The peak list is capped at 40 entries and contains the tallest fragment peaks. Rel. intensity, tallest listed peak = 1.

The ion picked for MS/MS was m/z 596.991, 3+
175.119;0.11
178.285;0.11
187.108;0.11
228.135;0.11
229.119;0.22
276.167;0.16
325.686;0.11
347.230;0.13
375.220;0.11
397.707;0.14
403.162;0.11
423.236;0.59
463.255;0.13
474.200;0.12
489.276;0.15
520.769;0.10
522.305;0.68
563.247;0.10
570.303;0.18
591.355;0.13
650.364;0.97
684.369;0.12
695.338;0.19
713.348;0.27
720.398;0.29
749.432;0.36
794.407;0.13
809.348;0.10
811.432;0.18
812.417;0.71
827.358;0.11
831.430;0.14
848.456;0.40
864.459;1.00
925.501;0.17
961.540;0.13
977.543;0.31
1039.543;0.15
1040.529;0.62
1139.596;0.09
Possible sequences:
  VPN(+0.98)GVSGTVIDVQVFTR 0.85
Molecular formula: C79H129N21O26; Monoisotopic mass: 1787.9418 Da; Explained intensity: 71%; Backbone bonds with an ion: 9 of 16; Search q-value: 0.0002; Protein's organism: Escherichia coli; Order not fixed by the main ion series: V1-T8
Peak assignments: 175.119: y1; 276.167: y2; 423.236: y3; 522.305: y4; 650.364: y5; 325.686: y5^2; 749.432: y6; 375.220: y6^2; 864.459: y7; 977.543: y8; 489.276: y8^2; 713.348: b8; 812.417: b9; 925.501: b10; 1040.529: b11; 1139.596: b12; 695.338: b8-H2O; 794.407: b9-H2O; 187.108: internal VS; 228.135: internal VQ; 229.119: internal ID

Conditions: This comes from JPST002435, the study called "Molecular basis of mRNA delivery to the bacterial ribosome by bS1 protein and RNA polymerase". The sample was prepared from Escherichia coli. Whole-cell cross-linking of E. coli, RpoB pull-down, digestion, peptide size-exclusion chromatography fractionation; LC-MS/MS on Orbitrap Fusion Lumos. Sample conditions: fraction: peptide SEC fraction 9. The digesting enzyme was trypsin. Fragmentation by HCD; spectra measured on Orbitrap Fusion Lumos.